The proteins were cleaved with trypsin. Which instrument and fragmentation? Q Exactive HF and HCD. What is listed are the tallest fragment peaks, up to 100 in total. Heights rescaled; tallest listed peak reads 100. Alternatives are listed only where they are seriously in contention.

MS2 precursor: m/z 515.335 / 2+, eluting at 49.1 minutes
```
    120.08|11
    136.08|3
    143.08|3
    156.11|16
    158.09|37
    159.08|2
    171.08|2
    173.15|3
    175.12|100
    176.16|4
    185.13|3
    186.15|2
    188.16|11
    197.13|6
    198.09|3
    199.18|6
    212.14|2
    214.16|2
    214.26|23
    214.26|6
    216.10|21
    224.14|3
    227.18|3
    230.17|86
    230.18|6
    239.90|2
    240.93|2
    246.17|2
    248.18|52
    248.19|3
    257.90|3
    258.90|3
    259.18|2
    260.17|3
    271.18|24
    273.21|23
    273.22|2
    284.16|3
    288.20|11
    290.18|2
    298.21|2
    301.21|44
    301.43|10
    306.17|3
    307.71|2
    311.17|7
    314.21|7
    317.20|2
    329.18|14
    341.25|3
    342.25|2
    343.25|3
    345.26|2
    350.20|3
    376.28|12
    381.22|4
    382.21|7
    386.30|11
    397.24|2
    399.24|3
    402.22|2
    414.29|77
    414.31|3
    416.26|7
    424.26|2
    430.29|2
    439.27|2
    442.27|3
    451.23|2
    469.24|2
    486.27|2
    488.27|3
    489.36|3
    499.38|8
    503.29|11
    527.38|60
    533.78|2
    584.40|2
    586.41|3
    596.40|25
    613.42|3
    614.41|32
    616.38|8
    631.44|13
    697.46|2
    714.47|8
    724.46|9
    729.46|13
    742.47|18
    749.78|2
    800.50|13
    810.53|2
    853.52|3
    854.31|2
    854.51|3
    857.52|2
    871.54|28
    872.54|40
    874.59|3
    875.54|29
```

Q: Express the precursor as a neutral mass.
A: 1028.655 Da, calculated as (m/z − 1.00728) × 2.

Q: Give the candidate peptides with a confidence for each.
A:
1. [+229.1629]-ALLSQLR: 0.99

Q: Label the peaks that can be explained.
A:
  158.09 y1-NH3
  175.12 y1
  198.09 internal-SQ-H2O
  199.18 internal-LL-CO
  216.10 internal-SQ
  227.18 internal-LL
  230.17 tag ion
  271.18 y2-NH3
  273.21 a1
  288.20 y2
  301.21 b1
  311.17 internal-LSQ-H2O
  314.21 internal-LLS
  329.18 internal-LSQ
  386.30 a2
  399.24 y3-NH3
  414.29 b2
  416.26 y3
  442.27 internal-LLSQ
  486.27 y4-NH3
  499.38 a3
  503.29 y4
  527.38 b3
  586.41 a4
  596.40 b4-H2O
  614.41 b4
  616.38 y5
  714.47 a5
  724.46 b5-H2O
  729.46 y6
  742.47 b5

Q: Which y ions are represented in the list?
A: y1, y2, y3, y4, y5 and y6.

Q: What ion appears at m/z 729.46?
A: The signal at m/z 729.46 is annotated y6: the last 6 residues (LLSQLR), charge 1+.

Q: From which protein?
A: Solute carrier family 12 member 9 (Slc12a9, Q99MR3), residues 787 to 793.